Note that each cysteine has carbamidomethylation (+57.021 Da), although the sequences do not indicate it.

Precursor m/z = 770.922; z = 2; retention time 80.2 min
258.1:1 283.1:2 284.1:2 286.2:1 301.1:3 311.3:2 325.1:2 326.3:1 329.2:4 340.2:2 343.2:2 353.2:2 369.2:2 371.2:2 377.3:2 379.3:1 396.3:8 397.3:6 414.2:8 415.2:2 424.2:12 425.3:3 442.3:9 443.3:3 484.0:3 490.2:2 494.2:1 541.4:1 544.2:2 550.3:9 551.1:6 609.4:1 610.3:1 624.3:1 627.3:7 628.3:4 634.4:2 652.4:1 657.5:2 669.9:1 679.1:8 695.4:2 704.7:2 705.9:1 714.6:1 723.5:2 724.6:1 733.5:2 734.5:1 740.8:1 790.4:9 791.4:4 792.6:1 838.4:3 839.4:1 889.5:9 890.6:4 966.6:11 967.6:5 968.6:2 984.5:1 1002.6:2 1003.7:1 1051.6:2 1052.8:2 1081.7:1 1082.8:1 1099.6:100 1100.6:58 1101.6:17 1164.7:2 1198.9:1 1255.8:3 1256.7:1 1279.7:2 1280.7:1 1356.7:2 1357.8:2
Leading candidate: LATGVPIVYHLDKD (prob. 0.99)
PTMs: none
Source protein: Phosphoglycerate mutase (gpm1, P36623)
Protein positions: 187-200
Peptide ends: one end was not made by the enzyme
Order not fixed by the main ion series: L1-T3, G4-V5, K13-D14
Peak assignments: [(1099.6, "y9"), (1100.6, "y9 isotope"), (424.2, "b5-18"), (550.3, "y9^2"), (790.4, "y6"), (442.3, "b5"), (889.5, "y7"), (414.2, "a5"), (627.3, "y5"), (791.4, "y6 isotope"), (890.6, "y7 isotope"), (1255.8, "y11"), (443.3, "b5 isotope"), (1164.7, "b11"), (490.2, "y4"), (1279.7, "b12"), (377.3, "y3"), (1002.6, "y8"), (1256.7, "y11 isotope"), (1280.7, "b12 isotope"), (1003.7, "y8 isotope")]

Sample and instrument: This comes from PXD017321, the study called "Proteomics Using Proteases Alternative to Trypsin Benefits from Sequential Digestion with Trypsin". The sample under study is from Schizosaccharomyces pombe OY26. Experimental condition: strain: oy26; material: whole cell lysate; extract: in-gel digest with GluC. Proteins were digested with Glu-C. Recorded with CID fragmentation (instrument: LTQ Orbitrap Elite). Fragment m/z values are accurate only to about 0.5.